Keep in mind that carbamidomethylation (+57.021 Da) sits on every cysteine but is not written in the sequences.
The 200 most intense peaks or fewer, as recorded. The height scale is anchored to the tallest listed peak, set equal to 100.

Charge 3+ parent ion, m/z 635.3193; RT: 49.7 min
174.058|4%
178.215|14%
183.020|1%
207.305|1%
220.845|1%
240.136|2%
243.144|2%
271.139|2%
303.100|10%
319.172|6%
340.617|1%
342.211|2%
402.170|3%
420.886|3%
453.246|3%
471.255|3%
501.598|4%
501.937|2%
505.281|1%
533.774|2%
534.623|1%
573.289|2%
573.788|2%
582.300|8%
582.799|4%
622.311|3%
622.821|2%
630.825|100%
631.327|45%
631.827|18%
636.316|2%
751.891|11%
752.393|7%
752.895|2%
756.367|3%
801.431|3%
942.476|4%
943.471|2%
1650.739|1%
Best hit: (+42.01)-MEVK(+114.04)PPPGRPQPDSGR
Probability correct: 99%
Calculated monoisotopic mass: 1902.9370 Da | Explained intensity: 86% | Cleavages seen: 8 of 15 | Source protein: Heterogeneous nuclear ribonucleoprotein A3 (HNRNPA3, P51991) | Neutral mass: 1902.936 Da | Order not fixed by the main ion series: P7-R9, P10-D13, S14-R16
Ion assignments: 174.06 b1, 303.10 b2, 319.17 y3, 342.21 internal VK(+114.04), 402.17 b3, 453.25 internal EVK(+114.04)-H2O, 471.26 internal EVK(+114.04), 501.60 y13+++, 501.94 y13+++ M+1, 533.77 y10++, 534.62 y14+++, 573.29 y11-H2O++, 573.79 y11-NH3++, 582.30 y11++, 582.80 y11++ M+1, 622.31 y12-NH3++, 630.83 y12++, 631.33 y12++ M+1, 631.83 y12++ M+2, 751.89 y13++, 752.39 y13++ M+1, 752.90 y13++ M+2, 756.37 y7, 801.43 y14++

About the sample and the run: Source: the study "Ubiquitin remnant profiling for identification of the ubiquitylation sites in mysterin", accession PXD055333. The sample analysed here came from Homo sapiens. Protein digestion was performed with trypsin. Fragmentation: HCD; instrument: Orbitrap Fusion Lumos.